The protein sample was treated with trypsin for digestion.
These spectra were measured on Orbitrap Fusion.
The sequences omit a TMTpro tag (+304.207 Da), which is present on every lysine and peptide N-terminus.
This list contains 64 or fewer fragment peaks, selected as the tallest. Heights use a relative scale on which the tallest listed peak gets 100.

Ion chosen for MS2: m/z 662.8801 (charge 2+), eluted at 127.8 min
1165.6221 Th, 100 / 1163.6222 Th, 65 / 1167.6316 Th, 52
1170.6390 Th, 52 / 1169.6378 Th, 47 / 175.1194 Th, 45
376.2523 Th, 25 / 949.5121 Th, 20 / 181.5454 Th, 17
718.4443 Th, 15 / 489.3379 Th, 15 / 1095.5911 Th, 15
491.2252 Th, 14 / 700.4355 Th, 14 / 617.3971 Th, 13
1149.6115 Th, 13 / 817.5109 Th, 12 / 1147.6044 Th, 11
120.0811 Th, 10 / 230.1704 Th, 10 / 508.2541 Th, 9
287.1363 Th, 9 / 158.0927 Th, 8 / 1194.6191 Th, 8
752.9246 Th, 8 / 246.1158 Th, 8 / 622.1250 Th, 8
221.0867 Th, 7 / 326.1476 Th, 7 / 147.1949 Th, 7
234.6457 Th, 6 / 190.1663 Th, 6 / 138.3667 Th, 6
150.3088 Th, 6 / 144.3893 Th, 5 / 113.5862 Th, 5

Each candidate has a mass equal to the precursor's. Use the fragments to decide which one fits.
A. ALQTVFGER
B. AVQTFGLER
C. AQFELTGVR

ALQTVFGER, choice A.

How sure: 0.99
What each peak is:
175.12 → y1+
508.25 → y4+
949.51 → y8+
376.25 → b1+
489.34 → b2+
617.40 → b3+
718.44 → b4+
817.51 → b5+
158.09 → y1-NH3+
287.14 → y2-NH3+
491.23 → y4-NH3+
246.12 → y4-NH3++
700.44 → b4-H2O+
120.08 → immonium F